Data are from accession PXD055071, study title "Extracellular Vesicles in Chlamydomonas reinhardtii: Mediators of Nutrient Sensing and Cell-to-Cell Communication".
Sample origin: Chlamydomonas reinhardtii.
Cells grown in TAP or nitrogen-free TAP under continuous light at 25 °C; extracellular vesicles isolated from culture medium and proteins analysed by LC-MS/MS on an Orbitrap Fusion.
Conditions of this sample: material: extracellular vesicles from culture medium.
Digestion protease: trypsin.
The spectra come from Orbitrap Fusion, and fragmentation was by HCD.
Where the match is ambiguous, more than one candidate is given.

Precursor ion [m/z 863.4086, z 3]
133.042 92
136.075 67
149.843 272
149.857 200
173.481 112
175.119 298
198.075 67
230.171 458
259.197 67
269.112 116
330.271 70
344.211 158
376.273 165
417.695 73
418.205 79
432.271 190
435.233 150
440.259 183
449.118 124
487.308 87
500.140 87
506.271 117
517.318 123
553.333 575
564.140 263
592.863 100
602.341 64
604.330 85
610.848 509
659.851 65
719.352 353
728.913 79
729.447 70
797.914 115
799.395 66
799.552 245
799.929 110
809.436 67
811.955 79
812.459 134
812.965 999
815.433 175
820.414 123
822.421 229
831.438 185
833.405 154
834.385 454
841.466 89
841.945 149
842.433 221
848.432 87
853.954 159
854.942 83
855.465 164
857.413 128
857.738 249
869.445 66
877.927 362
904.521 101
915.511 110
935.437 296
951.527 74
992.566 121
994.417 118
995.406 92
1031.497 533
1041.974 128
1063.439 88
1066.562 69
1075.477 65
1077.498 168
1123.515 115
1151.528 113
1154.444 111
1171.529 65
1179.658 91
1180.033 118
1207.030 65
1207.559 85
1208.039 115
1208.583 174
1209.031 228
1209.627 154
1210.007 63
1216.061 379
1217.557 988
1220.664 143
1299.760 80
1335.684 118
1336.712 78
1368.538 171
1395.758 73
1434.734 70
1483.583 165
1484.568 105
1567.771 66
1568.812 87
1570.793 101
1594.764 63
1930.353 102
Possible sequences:
* [TMT6plex]-GGPYDDC[Carbamidomethyl]C[Carbamidomethyl]VDDIEK[TMT6plex]APYR | 99%
Modified residues: a TMT 6/10/11-plex tag on the N-terminus, carbamidomethylation on C7, carbamidomethylation on C8 and a TMT 6/10/11-plex tag on K14 | Calculated mass: 2587.2089 Da | Backbone bonds with an ion: 14 of 17 | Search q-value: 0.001 | Taxon: Chlamydomonas reinhardtii | Precursor neutral mass: 2587.204 Da | Residues the ladder does not order: P3-Y4, V9-D10, P16-Y17
Fragment annotation:
133.042 → Imm-C(cam)
136.075 → Imm-Y
175.119 → y1
230.171 → whole tag
259.197 → a1
344.211 → b2
418.205 → y3-NH3
432.271 → y5^2
435.233 → y3
506.271 → y4
553.333 → y7^2
602.341 → y8-NH3^2
604.330 → b4
610.848 → y8^2
659.851 → y9-NH3^2
719.352 → b5
797.914 → y11^2
834.385 → b6
857.413 → precursor-H2O^3
857.738 → precursor-NH3^3
877.927 → y12^2
935.437 → y13^2
992.566 → y6
994.417 → b7
1041.974 → b14^2
1077.498 → b15^2
1151.528 → y17^2
1154.444 → b8
1207.559 → b17^2
1220.664 → y8
1368.538 → b10
1483.583 → b11